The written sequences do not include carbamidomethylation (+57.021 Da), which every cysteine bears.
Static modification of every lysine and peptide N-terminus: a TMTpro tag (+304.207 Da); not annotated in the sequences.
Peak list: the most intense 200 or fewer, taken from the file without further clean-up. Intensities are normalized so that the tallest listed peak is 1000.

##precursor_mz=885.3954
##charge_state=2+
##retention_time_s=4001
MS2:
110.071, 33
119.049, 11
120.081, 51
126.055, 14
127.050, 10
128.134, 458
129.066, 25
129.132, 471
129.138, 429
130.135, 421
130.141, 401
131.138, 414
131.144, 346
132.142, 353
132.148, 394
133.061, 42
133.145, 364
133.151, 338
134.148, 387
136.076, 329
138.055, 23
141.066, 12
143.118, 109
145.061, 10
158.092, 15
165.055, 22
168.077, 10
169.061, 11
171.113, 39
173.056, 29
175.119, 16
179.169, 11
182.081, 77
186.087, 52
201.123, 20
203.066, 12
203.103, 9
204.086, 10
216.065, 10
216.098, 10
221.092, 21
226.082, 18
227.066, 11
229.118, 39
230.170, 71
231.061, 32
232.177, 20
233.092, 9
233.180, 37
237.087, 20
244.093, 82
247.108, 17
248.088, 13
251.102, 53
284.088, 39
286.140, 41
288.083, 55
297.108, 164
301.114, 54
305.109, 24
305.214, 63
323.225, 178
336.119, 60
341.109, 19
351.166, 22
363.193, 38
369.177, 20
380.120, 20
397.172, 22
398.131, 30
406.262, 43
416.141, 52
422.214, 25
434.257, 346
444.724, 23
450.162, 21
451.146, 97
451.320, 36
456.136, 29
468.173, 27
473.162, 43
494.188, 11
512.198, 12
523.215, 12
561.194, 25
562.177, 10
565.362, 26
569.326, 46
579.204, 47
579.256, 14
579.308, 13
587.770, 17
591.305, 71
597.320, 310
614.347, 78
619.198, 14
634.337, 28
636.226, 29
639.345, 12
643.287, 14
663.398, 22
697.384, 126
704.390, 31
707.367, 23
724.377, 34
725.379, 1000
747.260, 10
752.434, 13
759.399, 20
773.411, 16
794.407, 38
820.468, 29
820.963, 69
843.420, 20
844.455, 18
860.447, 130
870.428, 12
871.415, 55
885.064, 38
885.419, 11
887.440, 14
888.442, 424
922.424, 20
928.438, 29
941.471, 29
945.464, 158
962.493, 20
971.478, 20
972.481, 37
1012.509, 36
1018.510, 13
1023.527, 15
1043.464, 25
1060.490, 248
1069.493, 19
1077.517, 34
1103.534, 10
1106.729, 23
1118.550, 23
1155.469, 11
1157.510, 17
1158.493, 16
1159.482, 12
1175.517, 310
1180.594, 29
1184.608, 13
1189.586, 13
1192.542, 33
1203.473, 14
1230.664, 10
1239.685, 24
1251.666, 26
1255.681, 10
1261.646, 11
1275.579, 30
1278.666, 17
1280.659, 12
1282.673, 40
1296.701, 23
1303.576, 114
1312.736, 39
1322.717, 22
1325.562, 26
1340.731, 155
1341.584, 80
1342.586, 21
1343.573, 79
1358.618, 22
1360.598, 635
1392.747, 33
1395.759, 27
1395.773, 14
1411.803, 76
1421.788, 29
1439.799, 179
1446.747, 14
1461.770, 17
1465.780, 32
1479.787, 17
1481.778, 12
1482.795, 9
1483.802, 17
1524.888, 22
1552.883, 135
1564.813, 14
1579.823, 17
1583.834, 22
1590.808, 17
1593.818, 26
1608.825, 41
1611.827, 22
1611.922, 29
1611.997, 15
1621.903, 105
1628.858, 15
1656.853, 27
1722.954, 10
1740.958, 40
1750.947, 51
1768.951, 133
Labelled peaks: 182.081 = y1 +Y | 297.108 = y2 +D | 434.257 = b1 +E | 597.320 = b2 +Y | 725.379 = b3 +Q | 888.442 = b4 +Y | 945.464 = b5 +G | 1060.490 = b6 +D | 1175.517 = b7 +D | 1303.576 = b8 +Q | 1360.598 = b9 +G | 1155.469 = y10-H2O | 579.308 = b2-H2O | 707.367 = b3-H2O | 870.428 = b4-H2O | 871.415 = b4-NH3 | 928.438 = b5-NH3 | 1043.464 = b6-NH3 | 1157.510 = b7-H2O | 1158.493 = b7-NH3 | 1343.573 = b9-NH3 | 406.262 = a1 | 569.326 = a2 | 697.384 = a3 | 860.447 = a4 | 1275.579 = a8 | 143.118 = int GI-CO | 145.061 = int GD-CO | 158.092 = int QG-CO | 171.113 = int GI | 173.056 = int GD | 186.087 = int QG | 201.123 = int ID-CO | 203.066 = int DD-CO | 216.098 = int DQ-CO | 221.092 = int YG | 229.118 = int ID | 231.061 = int DD | 244.093 = int DQ | 286.140 = int GID | 288.083 = int GDD | 301.114 = int DQG | 336.119 = int YGD | 416.141 = int GDDQ | 451.146 = int YGDD | 136.076 = immonium Y | 305.214 = tag ion | 128.134 = reporter | 129.132 = reporter | 129.138 = reporter | 130.135 = reporter | 130.141 = reporter | 131.138 = reporter | 131.144 = reporter | 132.142 = reporter | 132.148 = reporter | 133.145 = reporter | 133.151 = reporter | 134.148 = reporter
Putative IDs: {"EYQYGDDQGIDY": "99%"}
Modifications: only the fixed ones | Elemental formula: C72[13C]7H109N15[15N]2O29 | Calculated mass: 1768.7753 Da | Error: +0.6 ppm | Share of listed intensity explained: 71% | Cleavages seen: 11 of 11 | Precursor neutral mass: 1768.776 Da | Stretches of unproven order: none

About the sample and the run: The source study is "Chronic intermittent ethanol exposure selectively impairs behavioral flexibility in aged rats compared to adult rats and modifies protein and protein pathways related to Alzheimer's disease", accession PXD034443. Sample: Rattus norvegicus. The sample: material: hippocampus; time: aged (70 weeks old at start); tmt mix: ethanol gavage and water gavage rats; fraction: 1. Digestion enzyme: trypsin. Recorded on Q Exactive HF.